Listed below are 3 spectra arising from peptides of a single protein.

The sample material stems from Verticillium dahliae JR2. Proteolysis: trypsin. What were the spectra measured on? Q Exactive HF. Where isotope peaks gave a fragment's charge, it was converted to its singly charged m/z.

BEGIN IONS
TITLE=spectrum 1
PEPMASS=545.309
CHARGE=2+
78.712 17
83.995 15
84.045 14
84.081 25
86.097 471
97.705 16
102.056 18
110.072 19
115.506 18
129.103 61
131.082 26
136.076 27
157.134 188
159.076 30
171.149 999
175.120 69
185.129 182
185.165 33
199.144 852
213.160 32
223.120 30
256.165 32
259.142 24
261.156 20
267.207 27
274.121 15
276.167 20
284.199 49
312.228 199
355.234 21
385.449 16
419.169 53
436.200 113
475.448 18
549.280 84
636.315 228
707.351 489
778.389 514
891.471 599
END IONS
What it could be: {"VVLAASIC(cam)TR": "almost certain, 99%"}
Peaks accounted for: [(175.120, "y1 +R"), (276.167, "y2 +T"), (436.200, "y3 +C(cam)"), (549.280, "y4 +I"), (636.315, "y5 +S"), (707.351, "y6 +A"), (778.389, "y7 +A"), (891.471, "y8 +L"), (199.144, "b2 +VV"), (312.228, "b3 +L"), (259.142, "y2-NH3"), (419.169, "y3-NH3"), (171.149, "a2"), (131.082, "internal-AS-CO"), (157.134, "internal-LA-CO"), (159.076, "internal-AS"), (185.129, "internal-LA"), (185.165, "internal-VL-CO"), (213.160, "internal-VL"), (256.165, "internal-LAA"), (274.121, "internal-IC(cam)"), (284.199, "internal-VLA"), (355.234, "internal-VLAA"), (86.097, "imm(L/I)")]

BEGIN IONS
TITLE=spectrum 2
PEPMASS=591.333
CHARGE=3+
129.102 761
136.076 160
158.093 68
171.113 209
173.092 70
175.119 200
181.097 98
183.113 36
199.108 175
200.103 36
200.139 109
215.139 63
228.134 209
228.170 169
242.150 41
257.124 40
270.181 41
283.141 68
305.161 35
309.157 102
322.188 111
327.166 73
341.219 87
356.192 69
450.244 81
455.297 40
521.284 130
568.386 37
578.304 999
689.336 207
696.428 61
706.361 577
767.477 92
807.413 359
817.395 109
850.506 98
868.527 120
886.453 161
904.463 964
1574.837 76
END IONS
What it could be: {"VKLNLQATPTQGAQFR": "almost certain, 98%"}
Peaks accounted for: [(175.119, "y1 +R"), (322.188, "y2 +F"), (450.244, "y3 +Q"), (521.284, "y4 +A"), (578.304, "y5 +G"), (706.361, "y6 +Q"), (807.413, "y7 +T"), (904.463, "y8 +P"), (228.170, "b2 +VK"), (455.297, "b4 +LN"), (568.386, "b5 +L"), (767.477, "b7 +QA"), (868.527, "b8 +T"), (158.093, "y1-NH3"), (305.161, "y2-NH3"), (689.336, "y6-NH3"), (886.453, "y8-H2O"), (850.506, "b8-H2O"), (171.113, "internal-TP-CO"), (173.092, "internal-AT"), (181.097, "internal-TP-H2O"), (199.108, "internal-TP"), (200.103, "internal-QA"), (200.139, "internal-LN-CO"), (228.134, "internal-LN"), (242.150, "internal-LQ"), (257.124, "internal-QGA"), (309.157, "internal-PTQ-H2O"), (327.166, "internal-PTQ"), (341.219, "internal-LNL"), (356.192, "internal-NLQ")]

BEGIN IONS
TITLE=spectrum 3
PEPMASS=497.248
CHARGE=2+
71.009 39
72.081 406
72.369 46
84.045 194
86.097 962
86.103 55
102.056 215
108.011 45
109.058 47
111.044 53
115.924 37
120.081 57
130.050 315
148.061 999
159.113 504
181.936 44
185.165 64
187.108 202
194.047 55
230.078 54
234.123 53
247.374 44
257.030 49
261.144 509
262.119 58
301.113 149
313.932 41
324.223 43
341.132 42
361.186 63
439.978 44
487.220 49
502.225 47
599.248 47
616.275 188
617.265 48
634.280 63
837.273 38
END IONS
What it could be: {"SVADNFVIE": "almost certain, 99%"}
Peaks accounted for: [(148.061, "y1 +E"), (261.144, "y2 +I"), (187.108, "b2 +SV"), (487.220, "b5 +ADN"), (634.280, "b6 +F"), (130.050, "y1-H2O"), (616.275, "b6-H2O"), (617.265, "b6-NH3"), (159.113, "a2"), (230.078, "internal-DN"), (234.123, "internal-NF-CO"), (262.119, "internal-NF"), (301.113, "internal-ADN"), (361.186, "internal-NFV"), (72.081, "imm(V)"), (84.045, "imm(E-H2O)"), (86.097, "imm(L/I)"), (102.056, "imm(E)"), (120.081, "imm(F)")]

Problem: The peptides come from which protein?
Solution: Coatomer subunit delta (BJF96_g4551, A0A2J8EXR8).

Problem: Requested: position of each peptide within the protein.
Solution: VVLAASICTR (2-11), VKLNLQATPTQGAQFR (319-334), SVADNFVIE (507-515).

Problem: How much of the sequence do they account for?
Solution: The sequence coverage is 35 of 515 residues, equal to 7%.